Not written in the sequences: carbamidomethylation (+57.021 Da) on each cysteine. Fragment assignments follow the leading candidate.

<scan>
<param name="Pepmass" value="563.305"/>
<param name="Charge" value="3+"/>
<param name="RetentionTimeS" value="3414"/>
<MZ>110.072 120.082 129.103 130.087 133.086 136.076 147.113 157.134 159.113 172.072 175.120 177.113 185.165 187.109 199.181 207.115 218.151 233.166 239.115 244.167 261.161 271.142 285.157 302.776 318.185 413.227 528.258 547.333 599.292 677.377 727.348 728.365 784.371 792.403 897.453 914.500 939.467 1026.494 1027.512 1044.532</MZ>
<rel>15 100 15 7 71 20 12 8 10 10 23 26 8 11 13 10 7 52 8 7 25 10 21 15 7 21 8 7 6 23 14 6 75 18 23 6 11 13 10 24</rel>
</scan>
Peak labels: 175.120: y1 +R | 413.227: y3 +TH | 207.115: y3++ | 528.258: y4 +D | 599.292: y5 +A | 727.348: y7 +GA | 784.371: y8 +G | 897.453: y9 +I | 1044.532: y10 +F | 261.161: b2 +IF | 1027.512: y10-NH3 | 233.166: a2 | 172.072: int NG | 239.115: int TH | 271.142: int VNG | 285.157: int NGI | 318.185: int GIF | 110.072: imm. H | 120.082: imm. F
Likeliest peptide: IFVNGIFIGGAADTHR
Confidence: 0.99
Other candidates: none
Chemical formula: C77H118N22O21
Theoretical neutral mass: 1686.8842 Da
Explained intensity: 60%
Source protein: Glutaredoxin-2, mitochondrial (Glrx2, Q6AXW1)
Protein positions: 117-132
Organism: Rattus norvegicus
Neutral mass: 1686.893 Da
Residues whose order the peaks leave open: I1-F2, V3-I6, G10-A11, T14-H15

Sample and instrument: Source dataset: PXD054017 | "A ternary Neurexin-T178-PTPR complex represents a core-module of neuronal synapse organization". The study covers Mus musculus and Rattus norvegicus. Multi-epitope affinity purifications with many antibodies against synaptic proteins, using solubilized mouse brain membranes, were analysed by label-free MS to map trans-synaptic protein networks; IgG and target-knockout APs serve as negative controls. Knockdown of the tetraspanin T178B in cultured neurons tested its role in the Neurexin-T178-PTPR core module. Digestion: trypsin. Acquired with HCD fragmentation.